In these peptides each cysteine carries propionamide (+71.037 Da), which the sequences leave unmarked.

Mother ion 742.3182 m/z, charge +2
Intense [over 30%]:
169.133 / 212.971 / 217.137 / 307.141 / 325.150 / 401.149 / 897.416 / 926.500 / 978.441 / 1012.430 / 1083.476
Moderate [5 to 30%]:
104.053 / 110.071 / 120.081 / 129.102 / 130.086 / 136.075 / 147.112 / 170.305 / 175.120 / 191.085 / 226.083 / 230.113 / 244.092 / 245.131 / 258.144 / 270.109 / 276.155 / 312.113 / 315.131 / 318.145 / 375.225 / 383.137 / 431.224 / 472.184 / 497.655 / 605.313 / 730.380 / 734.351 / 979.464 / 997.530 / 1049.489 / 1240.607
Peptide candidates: {"(-17.03)-QASMADYEETVEK": "confident, 99%"}
Modifications: cyclisation to pyroglutamate on the N-terminus
Elemental formula: C62H94N14O26S
Share of listed intensity explained: 38%
Cleavages seen: 9 of 12
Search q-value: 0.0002
Protein: Alpha-aminoadipic semialdehyde dehydrogenase (ALDH7A1, Q2KJC9)
Organism: Bos taurus
Observed mass: 1482.622 Da
Assignments: [(104.053, "imm(M)"), (129.102, "y1-H2O"), (130.086, "y1-NH3"), (136.075, "imm(Y)"), (147.112, "y1"), (258.144, "y2-H2O"), (270.109, "b3"), (276.155, "y2"), (375.225, "y3"), (383.137, "b4-H2O"), (401.149, "b4"), (472.184, "b5"), (605.313, "y5"), (734.351, "y6"), (897.416, "y7"), (1012.430, "y8"), (1083.476, "y9")]

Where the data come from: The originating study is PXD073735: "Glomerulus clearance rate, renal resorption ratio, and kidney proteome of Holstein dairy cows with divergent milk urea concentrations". Sampled organism(s): Bos taurus. Experimental condition: strain: German Holstein; material: kidney cortex and medulla; medium: total mixed ration, 15% crude protein. Protease for the digest: trypsin. Mass spectrometer: Q Exactive HF.